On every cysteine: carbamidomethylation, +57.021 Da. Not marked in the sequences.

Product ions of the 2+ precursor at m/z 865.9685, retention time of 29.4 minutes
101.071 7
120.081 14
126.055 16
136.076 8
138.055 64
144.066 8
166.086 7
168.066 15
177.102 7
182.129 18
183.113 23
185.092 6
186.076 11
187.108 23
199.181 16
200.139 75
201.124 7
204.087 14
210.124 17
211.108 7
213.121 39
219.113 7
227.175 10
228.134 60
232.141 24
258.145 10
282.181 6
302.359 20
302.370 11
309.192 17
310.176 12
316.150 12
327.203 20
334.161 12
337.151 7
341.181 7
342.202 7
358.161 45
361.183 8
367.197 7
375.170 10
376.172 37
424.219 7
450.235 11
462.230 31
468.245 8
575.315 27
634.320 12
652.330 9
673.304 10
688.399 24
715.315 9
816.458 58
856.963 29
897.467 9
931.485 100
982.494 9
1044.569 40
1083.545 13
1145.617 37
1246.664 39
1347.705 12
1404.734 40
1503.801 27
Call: QVVGTTTLDQIITEGR
Posterior probability: 99%
PTMs: none
Molecular formula: C73H127N21O27
Calculated monoisotopic mass: 1729.9210 Da
Precursor error: +0.8 ppm
Explained intensity: 59%
Bond coverage: 13 of 15
From protein: Protein HflK (hflK, A0A378K252)
Protein positions: 171-186
Measured neutral mass: 1729.922 Da
Order not shown by the fragments: Q1-V2, G15-R16
What each peak is:
232.14	y2 +GR
361.18	y3 +E
462.23	y4 +T
575.32	y5 +I
688.40	y6 +I
816.46	y7 +Q
931.49	y8 +D
1044.57	y9 +L
1145.62	y10 +T
1246.66	y11 +T
1347.71	y12 +T
1404.73	y13 +G
1503.80	y14 +V
228.13	b2 +QV
327.20	b3 +V
210.12	b2-H2O
211.11	b2-NH3
309.19	b3-H2O
310.18	b3-NH3
367.20	b4-NH3
468.25	b5-NH3
897.47	b9-H2O
101.07	a1
200.14	a2
856.96	parent-H2O^2+
199.18	internal II-CO
227.18	internal II
258.15	internal VGT

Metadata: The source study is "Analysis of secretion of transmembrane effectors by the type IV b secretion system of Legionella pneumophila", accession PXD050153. This sample is of Legionella pneumophila origin. Proteins were digested with trypsin. The fragmentation method was HCD, and the measurements were made on Q Exactive.